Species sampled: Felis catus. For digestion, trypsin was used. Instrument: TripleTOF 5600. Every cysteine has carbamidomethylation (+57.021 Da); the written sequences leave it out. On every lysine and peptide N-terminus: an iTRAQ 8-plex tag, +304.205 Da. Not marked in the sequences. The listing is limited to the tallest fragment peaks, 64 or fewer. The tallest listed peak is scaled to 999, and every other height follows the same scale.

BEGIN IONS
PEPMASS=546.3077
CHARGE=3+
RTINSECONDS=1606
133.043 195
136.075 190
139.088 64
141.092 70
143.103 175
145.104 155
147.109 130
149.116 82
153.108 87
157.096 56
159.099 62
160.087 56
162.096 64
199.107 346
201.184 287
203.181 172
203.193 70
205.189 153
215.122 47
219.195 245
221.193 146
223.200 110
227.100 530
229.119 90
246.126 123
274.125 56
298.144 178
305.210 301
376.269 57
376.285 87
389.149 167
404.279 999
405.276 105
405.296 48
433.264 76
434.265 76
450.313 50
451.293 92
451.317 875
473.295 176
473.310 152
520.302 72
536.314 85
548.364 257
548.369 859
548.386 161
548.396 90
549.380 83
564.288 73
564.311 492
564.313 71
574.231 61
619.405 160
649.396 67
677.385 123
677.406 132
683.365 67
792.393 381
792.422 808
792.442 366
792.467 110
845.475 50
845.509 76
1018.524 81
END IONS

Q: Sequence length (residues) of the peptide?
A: It has 9 residues.

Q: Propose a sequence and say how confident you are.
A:
1. VCLDPEAPK 0.99

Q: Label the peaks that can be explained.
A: immonium C(cam) (133.043) | whole tag (305.210) | a1 (376.285) | int. CLD (389.149) | b1 (404.279) | y1 (451.317) | a2 (536.314) | y2 (548.369) | b2 (564.311) | y3 (619.405) | a3 (649.396) | b3 (677.406) | b4 (792.422) | y5 (845.509) | b6 (1018.524)

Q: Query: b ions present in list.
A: b1, b2, b3, b4 and b6.

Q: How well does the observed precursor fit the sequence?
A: -6.3 ppm, based on a calculated m/z of 546.3111.

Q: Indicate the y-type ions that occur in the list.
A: y1, y2, y3 and y5.

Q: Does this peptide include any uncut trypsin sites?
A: None were missed.